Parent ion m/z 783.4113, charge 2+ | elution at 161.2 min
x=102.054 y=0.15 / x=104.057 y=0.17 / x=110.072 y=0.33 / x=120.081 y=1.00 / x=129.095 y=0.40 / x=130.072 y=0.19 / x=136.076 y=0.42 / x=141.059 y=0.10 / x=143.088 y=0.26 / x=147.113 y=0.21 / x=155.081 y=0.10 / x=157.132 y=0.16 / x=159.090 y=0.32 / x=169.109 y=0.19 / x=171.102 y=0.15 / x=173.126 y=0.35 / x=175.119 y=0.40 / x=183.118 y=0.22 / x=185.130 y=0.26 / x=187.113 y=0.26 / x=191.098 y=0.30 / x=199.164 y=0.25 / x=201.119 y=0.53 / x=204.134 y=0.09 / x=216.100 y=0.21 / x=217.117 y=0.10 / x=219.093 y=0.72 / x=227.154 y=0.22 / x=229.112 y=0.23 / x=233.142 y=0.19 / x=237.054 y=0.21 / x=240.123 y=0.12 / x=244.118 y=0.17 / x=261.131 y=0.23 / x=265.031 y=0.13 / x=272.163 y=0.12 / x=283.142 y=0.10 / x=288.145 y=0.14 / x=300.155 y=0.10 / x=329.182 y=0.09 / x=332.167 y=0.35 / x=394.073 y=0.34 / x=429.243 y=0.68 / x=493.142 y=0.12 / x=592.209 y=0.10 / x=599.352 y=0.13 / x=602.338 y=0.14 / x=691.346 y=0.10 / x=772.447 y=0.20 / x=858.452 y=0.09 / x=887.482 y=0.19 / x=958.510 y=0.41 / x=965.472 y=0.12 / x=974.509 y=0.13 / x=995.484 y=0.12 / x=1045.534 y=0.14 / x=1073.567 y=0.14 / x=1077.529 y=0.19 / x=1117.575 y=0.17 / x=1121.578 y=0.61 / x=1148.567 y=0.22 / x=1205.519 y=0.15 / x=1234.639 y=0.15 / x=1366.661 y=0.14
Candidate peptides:
1) SMLLYADAVWGALR (98%)
Modified residues: none
Elemental formula: C72H112N18O19S
Calculated mass: 1564.8072 Da
Precursor error: +0.6 ppm
Backbone bonds with an ion: 7 of 13
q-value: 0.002
Stretches of unproven order: S1-L3, A8-V9, W10-L13
Identified fragments:
175.12: y1
602.34: y5
772.45: y7
887.48: y8
958.51: y9
1121.58: y10
1234.64: y11
332.17: b3
136.08: imm. Y
159.09: imm. W

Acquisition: Sample species: Gallus gallus. Digestion enzyme: trypsin. The instrument used was Q Exactive.